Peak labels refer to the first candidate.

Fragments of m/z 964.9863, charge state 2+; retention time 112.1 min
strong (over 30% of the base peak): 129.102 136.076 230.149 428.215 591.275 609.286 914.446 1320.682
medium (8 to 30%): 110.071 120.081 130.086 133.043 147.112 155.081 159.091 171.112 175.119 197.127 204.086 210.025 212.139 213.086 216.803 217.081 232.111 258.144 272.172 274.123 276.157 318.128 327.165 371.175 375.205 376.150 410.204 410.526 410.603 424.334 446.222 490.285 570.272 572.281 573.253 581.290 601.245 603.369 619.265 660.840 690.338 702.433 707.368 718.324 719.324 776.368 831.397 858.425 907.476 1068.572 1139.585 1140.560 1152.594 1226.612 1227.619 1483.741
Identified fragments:
120.081 → immonium F
129.102 → y1-H2O
130.086 → y1-NH3
136.076 → immonium Y
147.112 → y1
212.139 → int(TK-H2O)
217.081 → b2
230.149 → int(TK)
258.144 → y2-H2O
276.157 → y2
318.128 → b3
428.215 → b4-H2O
446.222 → b4
490.285 → y4
581.290 → a5
591.275 → b5-H2O
603.369 → y5
609.286 → b5
660.840 → y12^2
702.433 → y6
1152.594 → y10
1320.682 → y12
1483.741 → y13
Top hit: TDTKYPAGFMDVITIEK [0.99]
Chemical formula: C87H137N19O28S; Calculated monoisotopic mass: 1927.9601 Da; Measured neutral mass: 1927.958 Da

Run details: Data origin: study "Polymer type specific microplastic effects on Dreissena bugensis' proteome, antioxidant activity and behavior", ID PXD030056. The sample derives from Dreissena rostriformis bugensis. Sample details: material: digestive gland. Digestion: trypsin. For these measurements the instrument was Q Exactive HF-X.